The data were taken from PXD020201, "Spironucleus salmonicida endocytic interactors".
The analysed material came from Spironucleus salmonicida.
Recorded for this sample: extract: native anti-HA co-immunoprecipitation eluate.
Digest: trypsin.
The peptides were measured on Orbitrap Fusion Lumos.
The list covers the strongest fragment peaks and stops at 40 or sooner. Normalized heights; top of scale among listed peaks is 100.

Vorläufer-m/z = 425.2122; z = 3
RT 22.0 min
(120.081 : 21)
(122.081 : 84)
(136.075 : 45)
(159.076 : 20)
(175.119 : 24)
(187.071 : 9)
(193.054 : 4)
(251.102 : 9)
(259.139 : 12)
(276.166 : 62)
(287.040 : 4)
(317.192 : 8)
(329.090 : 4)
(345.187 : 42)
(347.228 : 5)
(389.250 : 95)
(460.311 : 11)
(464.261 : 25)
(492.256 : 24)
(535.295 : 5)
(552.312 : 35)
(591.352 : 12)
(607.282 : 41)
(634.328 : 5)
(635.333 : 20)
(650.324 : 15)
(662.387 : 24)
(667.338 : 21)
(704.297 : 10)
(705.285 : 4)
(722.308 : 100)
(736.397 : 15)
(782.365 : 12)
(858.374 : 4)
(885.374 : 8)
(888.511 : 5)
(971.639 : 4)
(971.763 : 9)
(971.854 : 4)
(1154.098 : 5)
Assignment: RTSFDDYITR - very strong
Modifications: none
Precursor mass error: +3.8 ppm
Share of listed intensity explained: 68%
Protein match: Heat shock protein 90 (SS50377_11929, V6LTH4)
Taxon: Spironucleus salmonicida
Observed mass: 1272.615 Da
Stretches of unproven order: R1-S3
Assignments: 120.081 imm(F), 136.075 imm(Y), 175.119 y1, 259.139 y2-NH3, 276.166 y2, 317.192 a3, 345.187 b3, 389.250 y3, 464.261 a4, 492.256 b4, 552.312 y4, 607.282 b5, 667.338 y5, 704.297 b6-H2O, 705.285 b6-NH3, 722.308 b6, 782.365 y6, 885.374 b7